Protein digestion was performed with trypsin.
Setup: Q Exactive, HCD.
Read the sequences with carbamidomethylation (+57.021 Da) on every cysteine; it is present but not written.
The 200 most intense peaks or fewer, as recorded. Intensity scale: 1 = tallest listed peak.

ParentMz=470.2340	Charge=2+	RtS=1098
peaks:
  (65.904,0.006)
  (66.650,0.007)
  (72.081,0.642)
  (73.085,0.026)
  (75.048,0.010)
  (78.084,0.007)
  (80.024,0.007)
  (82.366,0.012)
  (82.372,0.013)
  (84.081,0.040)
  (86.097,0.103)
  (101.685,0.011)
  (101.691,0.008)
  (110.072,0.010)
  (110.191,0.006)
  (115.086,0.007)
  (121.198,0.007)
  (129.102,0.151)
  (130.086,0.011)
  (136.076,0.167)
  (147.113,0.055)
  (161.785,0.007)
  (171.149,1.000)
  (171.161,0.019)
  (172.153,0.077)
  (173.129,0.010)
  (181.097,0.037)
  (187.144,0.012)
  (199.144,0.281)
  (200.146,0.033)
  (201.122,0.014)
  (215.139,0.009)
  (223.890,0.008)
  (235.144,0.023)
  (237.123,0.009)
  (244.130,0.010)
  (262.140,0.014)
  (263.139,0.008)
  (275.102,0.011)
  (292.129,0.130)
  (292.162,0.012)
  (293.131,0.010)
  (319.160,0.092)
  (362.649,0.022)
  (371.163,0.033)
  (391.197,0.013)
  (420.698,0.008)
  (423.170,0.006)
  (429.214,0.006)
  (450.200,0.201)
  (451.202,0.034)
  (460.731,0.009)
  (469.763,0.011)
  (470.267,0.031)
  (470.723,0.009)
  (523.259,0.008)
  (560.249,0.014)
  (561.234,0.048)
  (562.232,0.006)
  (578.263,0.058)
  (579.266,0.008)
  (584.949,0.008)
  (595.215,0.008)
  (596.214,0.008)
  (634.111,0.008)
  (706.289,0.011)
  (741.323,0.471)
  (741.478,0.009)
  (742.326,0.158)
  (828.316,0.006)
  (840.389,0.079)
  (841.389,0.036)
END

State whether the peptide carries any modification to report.
No modification to report.

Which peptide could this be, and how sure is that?
VVYQMGDK, probability 0.99

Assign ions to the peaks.
147.113: y(1), 262.140: y(2), 319.160: y(3), 450.200: y(4), 578.263: y(5), 741.323: y(6), 371.163: y(6)++, 840.389: y(7), 420.698: y(7)++, 199.144: b(2), 129.102: y(1)-H2O, 130.086: y(1)-NH3, 244.130: y(2)-H2O, 560.249: y(5)-H2O, 561.234: y(5)-NH3, 362.649: y(6)-NH3++, 171.149: a(2), 235.144: internal-VY-CO, 263.139: internal-VY, 292.129: internal-YQ, 391.197: internal-VYQ, 423.170: internal-YQM, 72.081: V immonium, 84.081: K-NH3 immonium, 136.076: Y immonium, 73.085: V immonium iso1, 172.153: a(2) iso1, 200.146: b(2) iso1, 293.131: internal-YQ iso1, 451.202: y(4) iso1, 562.232: y(5)-NH3 iso1, 579.266: y(5) iso1, 742.326: y(6) iso1, 841.389: y(7) iso1

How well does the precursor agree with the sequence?
From the calculated m/z, 470.2339, an error of +0.3 ppm follows.

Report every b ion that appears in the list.
b2.

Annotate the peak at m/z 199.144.
That's b(2) at m/z 199.144, in other words the first 2 residues (VV), charge 1+.

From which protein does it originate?
Pyruvate carboxylase (PSYICH_LOCUS11609, A0A9P0CYZ9), residues 139 to 146.